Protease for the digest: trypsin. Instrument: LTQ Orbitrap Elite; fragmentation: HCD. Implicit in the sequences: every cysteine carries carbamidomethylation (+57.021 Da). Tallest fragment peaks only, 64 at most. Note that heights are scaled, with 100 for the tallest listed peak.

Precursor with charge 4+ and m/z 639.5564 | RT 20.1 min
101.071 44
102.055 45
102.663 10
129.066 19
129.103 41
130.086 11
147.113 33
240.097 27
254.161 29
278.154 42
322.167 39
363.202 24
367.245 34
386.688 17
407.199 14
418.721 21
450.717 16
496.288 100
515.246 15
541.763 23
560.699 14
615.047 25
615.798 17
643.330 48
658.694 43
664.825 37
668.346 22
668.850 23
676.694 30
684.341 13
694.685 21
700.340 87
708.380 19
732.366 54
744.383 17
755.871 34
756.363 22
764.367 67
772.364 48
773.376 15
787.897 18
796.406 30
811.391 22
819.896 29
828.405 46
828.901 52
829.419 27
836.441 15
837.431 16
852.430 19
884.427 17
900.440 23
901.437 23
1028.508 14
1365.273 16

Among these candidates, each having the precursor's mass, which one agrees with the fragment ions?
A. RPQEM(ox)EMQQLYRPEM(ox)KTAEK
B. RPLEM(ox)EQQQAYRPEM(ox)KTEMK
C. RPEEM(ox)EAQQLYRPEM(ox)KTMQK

Select B (RPLEM(ox)EQQQAYRPEM(ox)KTEMK). b and y ions matched in the spectrum: 3 for A, 16 for B and 2 for C.

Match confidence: 98%
Peaks accounted for:
496.288  b4
700.340  y11^2
764.367  y12^2
732.366  y12-64^2
828.901  y13^2 iso1
643.330  b5
772.364  b6
828.405  y13^2
102.055  Imm-E
101.071  Imm-Q
278.154  y2
129.103  y1-18
322.167  b5^2
664.825  y10^2
367.245  b3
147.113  y1
796.406  y13-64^2
819.896  y13-17^2
254.161  b2
901.437  b7 iso1
668.850  y11-64^2 iso1
900.440  b7
668.346  y11-64^2
386.688  b6^2
450.717  b7^2
407.199  y3
130.086  y1-17